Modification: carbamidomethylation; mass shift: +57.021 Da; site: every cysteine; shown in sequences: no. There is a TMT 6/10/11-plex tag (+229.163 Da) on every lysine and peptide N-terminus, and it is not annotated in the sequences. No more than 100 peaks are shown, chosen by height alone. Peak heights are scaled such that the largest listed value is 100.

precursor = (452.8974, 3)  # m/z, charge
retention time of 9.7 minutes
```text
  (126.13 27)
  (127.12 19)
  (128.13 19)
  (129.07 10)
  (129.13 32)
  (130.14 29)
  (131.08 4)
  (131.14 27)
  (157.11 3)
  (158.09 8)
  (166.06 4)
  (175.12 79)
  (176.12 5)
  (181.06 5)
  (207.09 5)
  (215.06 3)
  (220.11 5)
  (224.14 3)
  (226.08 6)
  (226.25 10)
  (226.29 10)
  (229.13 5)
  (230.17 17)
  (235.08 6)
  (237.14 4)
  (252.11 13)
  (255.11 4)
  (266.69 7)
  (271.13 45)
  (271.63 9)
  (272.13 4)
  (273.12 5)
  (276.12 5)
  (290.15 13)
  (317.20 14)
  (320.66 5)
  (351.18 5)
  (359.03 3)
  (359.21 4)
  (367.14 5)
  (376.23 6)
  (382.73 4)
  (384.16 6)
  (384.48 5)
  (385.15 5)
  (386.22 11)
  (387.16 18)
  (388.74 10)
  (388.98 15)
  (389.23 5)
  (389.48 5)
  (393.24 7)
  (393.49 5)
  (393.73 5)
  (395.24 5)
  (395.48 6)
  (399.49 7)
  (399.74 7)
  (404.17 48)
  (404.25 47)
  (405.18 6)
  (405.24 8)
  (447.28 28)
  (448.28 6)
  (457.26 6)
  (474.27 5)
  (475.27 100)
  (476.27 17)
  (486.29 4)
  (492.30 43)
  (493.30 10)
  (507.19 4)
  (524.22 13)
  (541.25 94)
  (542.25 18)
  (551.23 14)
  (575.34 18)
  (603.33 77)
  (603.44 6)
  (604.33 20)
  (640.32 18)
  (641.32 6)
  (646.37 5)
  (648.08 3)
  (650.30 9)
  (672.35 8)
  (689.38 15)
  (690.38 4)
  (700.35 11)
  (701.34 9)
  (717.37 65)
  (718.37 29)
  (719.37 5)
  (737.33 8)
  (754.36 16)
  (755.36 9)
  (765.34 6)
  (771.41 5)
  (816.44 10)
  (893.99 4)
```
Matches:
1. SSAQNVHNDR (confidence 99%)
Mass error: -3.0 ppm; Explained intensity: 63%; From protein: Katanin p60 ATPase-containing subunit A1 (KATNA1, O75449); Location: 139-148; Taxon: Homo sapiens; Order taken from the database: S2-A3, H7-N8
Marked peaks:
y1: 175.12
y2: 290.15
y4: 541.25
y4++: 271.13
y5: 640.32
y5++: 320.66
y6: 754.36
b1: 317.20
b3: 475.27
b4: 603.33
b5: 717.37
b6: 816.44
y1-H2O: 157.11
y1-NH3: 158.09
y2-NH3: 273.12
y3-NH3: 387.16
y4-NH3: 524.22
y6-NH3: 737.33
b2-H2O: 386.22
b3-H2O: 457.26
b5-NH3: 700.35
a2: 376.23
a5: 689.38
internal-VH: 237.14
internal-HN: 252.11
internal-NVH: 351.18
internal-HND: 367.14
whole tag: 230.17
reporter: 126.13
reporter: 127.12
reporter: 128.13
reporter: 129.13
reporter: 130.14
reporter: 131.14
y1 13C: 176.12
y4++ 13C: 271.63
y4++ 13C2: 272.13
b3 13C: 476.27
y4 13C: 542.25
y5 13C: 641.32
a5 13C: 690.38
y6 13C: 755.36

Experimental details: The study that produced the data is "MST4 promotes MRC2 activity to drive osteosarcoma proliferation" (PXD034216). organism=Homo sapiens. Recorded for this sample: strain: SaOS-2; material: osteosarcoma cells; tmt mix: MST4 overexpression and empty vector control, three replicates each. Proteins were proteolysed with trypsin. Peptides were fragmented with HCD and the spectra were recorded on Orbitrap Fusion.